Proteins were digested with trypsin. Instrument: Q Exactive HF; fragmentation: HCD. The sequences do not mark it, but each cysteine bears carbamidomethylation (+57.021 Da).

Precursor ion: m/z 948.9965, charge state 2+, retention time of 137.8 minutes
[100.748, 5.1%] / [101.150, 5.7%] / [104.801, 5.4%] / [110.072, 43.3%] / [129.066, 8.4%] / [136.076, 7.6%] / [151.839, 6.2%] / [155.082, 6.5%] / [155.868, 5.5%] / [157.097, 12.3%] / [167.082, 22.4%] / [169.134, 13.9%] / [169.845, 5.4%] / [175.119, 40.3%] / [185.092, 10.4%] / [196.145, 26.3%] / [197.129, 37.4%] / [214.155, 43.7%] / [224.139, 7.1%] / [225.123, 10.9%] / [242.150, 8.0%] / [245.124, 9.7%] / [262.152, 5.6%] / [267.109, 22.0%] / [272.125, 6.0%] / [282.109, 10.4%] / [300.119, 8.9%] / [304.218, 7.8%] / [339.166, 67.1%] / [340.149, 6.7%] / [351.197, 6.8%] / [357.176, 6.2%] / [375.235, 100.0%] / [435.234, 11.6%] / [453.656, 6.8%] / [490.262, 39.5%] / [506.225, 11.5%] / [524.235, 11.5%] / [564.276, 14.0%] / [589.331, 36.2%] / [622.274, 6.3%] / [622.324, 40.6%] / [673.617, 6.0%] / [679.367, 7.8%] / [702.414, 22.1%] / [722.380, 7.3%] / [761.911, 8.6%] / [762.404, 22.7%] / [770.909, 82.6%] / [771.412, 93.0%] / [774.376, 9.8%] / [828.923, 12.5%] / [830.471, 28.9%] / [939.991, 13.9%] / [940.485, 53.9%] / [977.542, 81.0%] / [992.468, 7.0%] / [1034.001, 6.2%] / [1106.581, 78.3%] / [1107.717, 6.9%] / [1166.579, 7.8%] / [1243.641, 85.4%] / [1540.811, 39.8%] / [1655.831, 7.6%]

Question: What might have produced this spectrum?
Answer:
1. QIDPSLHEFQLVDLSR (firm)

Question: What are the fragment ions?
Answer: [(110.072, "Imm-H"), (157.097, "internal PS-CO"), (167.082, "internal PS-H2O"), (175.119, "y1"), (185.092, "internal PS"), (214.155, "a2"), (224.139, "b2-H2O"), (225.123, "b2-NH3"), (242.150, "b2"), (245.124, "y2-NH3"), (262.152, "y2"), (267.109, "internal HE"), (282.109, "internal DPS-H2O"), (300.119, "internal DPS"), (339.166, "b3-H2O"), (340.149, "b3-NH3"), (357.176, "b3"), (375.235, "y3"), (435.234, "internal PSLH"), (490.262, "y4"), (524.235, "b5-NH3"), (564.276, "internal PSLHE"), (589.331, "y5"), (622.324, "y10^2+"), (702.414, "y6"), (722.380, "y12^2+"), (761.911, "y13-H2O^2+"), (770.909, "y13^2+"), (771.412, "y13^2+ M+1"), (774.376, "b7-NH3"), (830.471, "y7"), (939.991, "precursor-H2O^2+"), (940.485, "precursor-NH3^2+"), (977.542, "y8"), (1106.581, "y9"), (1243.641, "y10"), (1540.811, "y13"), (1655.831, "y14")]